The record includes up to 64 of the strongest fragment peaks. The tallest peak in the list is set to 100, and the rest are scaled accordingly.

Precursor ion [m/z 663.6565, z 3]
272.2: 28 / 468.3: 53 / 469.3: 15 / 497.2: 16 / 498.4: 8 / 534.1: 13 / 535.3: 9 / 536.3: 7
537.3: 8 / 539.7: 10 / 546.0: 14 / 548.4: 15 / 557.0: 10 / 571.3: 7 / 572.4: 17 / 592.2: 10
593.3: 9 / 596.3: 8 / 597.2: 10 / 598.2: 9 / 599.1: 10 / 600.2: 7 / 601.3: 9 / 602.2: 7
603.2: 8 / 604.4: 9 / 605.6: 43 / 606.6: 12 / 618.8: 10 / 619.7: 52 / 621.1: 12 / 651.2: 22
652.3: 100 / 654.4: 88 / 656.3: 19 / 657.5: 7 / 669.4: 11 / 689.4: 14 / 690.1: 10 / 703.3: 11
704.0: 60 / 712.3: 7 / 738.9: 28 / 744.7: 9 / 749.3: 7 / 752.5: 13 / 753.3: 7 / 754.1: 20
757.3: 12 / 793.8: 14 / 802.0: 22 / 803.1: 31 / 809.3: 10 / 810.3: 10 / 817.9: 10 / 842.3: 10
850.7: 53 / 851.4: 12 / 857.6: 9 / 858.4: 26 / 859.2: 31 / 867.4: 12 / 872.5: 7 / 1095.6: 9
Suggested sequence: QKQEGAQENVKNS[Phospho]PVPR
Assignment confidence: 99%
Mods: phosphorylation on S13
Molecular formula: C79H134N27O31P
Calculated monoisotopic mass: 1987.9477 Da
Precursor mass error: +0.0 ppm
Matched intensity: 26%
Species: Mus musculus
Order taken from the database: Q1-K2, E4-G5, A6-E8, N9-V10, N12-S13, P14-V15, P16-R17
What each peak is:
272.2: 28 "y2" / 468.3: 53 "y4" / 469.3: 15 "y4 isotope" / 497.2: 16 "b4-17 or y9-98(2+)" / 498.4: 8 "?" / 534.1: 13 "?" / 535.3: 9 "?" / 536.3: 7 "?"
537.3: 8 "y5-98" / 539.7: 10 "?" / 546.0: 14 "y9(2+)" / 548.4: 15 "?" / 557.0: 10 "b10(2+)" / 571.3: 7 "b5" / 572.4: 17 "?" / 592.2: 10 "?"
593.3: 9 "?" / 596.3: 8 "?" / 597.2: 10 "?" / 598.2: 9 "?" / 599.1: 10 "?" / 600.2: 7 "?" / 601.3: 9 "?" / 602.2: 7 "?"
603.2: 8 "?" / 604.4: 9 "?" / 605.6: 43 "?" / 606.6: 12 "?" / 618.8: 10 "?" / 619.7: 52 "?" / 621.1: 12 "b11(2+) or y16(3+)" / 651.2: 22 "?"
652.3: 100 "?" / 654.4: 88 "?" / 656.3: 19 "?" / 657.5: 7 "?" / 669.4: 11 "?" / 689.4: 14 "y13-98(2+)" / 690.1: 10 "?" / 703.3: 11 "?"
704.0: 60 "?" / 712.3: 7 "b13-98(2+)" / 738.9: 28 "?" / 744.7: 9 "?" / 749.3: 7 "y6" / 752.5: 13 "b13-18(2+) or b7-18" / 753.3: 7 "?" / 754.1: 20 "y14-98(2+)"
757.3: 12 "?" / 793.8: 14 "?" / 802.0: 22 "?" / 803.1: 31 "y14(2+)" / 809.3: 10 "?" / 810.3: 10 "?" / 817.9: 10 "y15-98(2+)" / 842.3: 10 "?"
850.7: 53 "?" / 851.4: 12 "?" / 857.6: 9 "?" / 858.4: 26 "?" / 859.2: 31 "b16-98(2+) or b15(2+)" / 867.4: 12 "y15(2+)" / 872.5: 7 "?" / 1095.6: 9 "?"

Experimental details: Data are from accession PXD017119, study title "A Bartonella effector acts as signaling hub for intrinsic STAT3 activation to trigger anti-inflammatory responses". Source organism: Mus musculus. Reduction/alkylation, Lys-C and trypsin digestion, C18 desalting, TiO2 phosphopeptide enrichment, LC-MS/MS on LTQ Orbitrap Elite. Sample details: strain: JAWS II; extract: TiO2 phosphopeptide enrichment. Mass spectrometer used: LTQ Orbitrap Elite. Fragments were measured at unit resolution, so match them within 0.5 m/z.